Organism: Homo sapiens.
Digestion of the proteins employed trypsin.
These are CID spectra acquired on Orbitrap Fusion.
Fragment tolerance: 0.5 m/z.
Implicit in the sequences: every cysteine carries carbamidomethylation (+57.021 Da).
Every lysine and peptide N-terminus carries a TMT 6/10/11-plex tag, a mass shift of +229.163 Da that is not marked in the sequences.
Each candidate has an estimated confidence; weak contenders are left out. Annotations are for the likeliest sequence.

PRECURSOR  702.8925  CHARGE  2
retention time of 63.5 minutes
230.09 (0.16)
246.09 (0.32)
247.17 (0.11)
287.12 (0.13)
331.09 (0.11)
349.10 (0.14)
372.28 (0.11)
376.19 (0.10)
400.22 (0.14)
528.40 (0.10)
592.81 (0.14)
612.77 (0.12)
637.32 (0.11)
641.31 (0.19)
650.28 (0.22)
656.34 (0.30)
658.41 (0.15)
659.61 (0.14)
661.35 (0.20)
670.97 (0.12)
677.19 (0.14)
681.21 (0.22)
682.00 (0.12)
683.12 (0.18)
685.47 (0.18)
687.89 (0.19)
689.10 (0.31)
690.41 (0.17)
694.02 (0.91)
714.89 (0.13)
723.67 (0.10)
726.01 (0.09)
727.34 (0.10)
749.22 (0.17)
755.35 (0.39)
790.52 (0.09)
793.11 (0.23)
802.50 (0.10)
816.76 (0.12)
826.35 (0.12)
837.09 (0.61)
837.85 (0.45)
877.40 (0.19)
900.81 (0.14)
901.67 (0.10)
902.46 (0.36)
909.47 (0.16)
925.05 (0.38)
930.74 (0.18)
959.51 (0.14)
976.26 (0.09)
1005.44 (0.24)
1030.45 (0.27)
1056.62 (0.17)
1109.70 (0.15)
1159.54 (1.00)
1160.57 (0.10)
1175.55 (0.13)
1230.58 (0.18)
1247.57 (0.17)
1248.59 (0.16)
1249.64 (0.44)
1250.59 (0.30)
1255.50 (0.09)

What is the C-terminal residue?
R = arginine.

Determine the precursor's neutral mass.
Multiplying (m/z − 1.00728) by 2 gives a neutral mass of 1403.770 Da.

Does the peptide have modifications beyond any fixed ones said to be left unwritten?
Modifications to report: none.

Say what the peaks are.
246.09: y2 +AR | 650.28: y6 | 749.22: y7 +V | 877.40: y8 +Q | 1005.44: y9 +Q | 287.12: b1 +G | 400.22: b2 +I | 528.40: b3 +Q | 656.34: b4 +Q | 755.35: b5 +V | 902.46: b6 +F | 959.51: b7 +G | 1030.45: b8 +A | 1159.54: b9 +E | 1230.58: b10 +A | 372.28: a2 | 694.02: precursor-H2O^2 | 1160.57: b9 isotope

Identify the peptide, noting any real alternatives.
GIQQVFGAEAR 99%